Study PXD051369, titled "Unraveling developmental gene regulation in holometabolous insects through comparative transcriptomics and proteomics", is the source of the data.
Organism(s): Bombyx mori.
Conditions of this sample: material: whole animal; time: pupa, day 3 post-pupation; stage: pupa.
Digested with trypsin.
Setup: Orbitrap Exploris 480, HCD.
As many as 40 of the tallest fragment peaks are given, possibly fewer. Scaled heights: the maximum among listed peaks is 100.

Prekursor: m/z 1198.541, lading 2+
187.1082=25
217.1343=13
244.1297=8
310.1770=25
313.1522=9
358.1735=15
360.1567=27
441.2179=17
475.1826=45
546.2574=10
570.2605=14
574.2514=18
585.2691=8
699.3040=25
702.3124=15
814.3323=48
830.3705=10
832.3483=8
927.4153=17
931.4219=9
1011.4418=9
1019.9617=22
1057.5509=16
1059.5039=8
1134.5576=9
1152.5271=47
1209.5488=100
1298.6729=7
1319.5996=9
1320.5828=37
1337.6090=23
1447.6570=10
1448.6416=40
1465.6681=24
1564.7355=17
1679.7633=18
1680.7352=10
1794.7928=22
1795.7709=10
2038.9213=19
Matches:
1) SVGNPFDDVQQGPQIDEEMYK (secure, 99%)
Elemental formula: C103H154N26O38S
Monoisotopic mass: 2395.0638 Da
Bond coverage: 16 of 20
Protein match: Mitochondrial aldehyde dehydrogenase (692889, Q2F5Y9)
Position in protein: 318-338
Observed mass: 2395.067 Da
Residues whose order the peaks leave open: S1-V2, P5-F6, P13-Q14, Y20-K21
Peak labels: 187.1082 -> b2 | 244.1297 -> b3 | 310.1770 -> y2 | 358.1735 -> b4 | 360.1567 -> internal PFD | 441.2179 -> y3 | 475.1826 -> internal PFDD | 570.2605 -> y4 | 574.2514 -> internal PFDDV | 585.2691 -> b6-NH3 | 699.3040 -> y5 | 702.3124 -> internal PFDDVQ | 814.3323 -> y6 | 832.3483 -> b8 | 927.4153 -> y7 | 931.4219 -> b9 | 1011.4418 -> y17-NH3++ | 1019.9617 -> y17++ | 1152.5271 -> y9 | 1209.5488 -> y10 | 1319.5996 -> y11-H2O | 1320.5828 -> y11-NH3 | 1337.6090 -> y11 | 1447.6570 -> y12-H2O | 1448.6416 -> y12-NH3 | 1465.6681 -> y12 | 1564.7355 -> y13 | 1679.7633 -> y14 | 1794.7928 -> y15 | 2038.9213 -> y17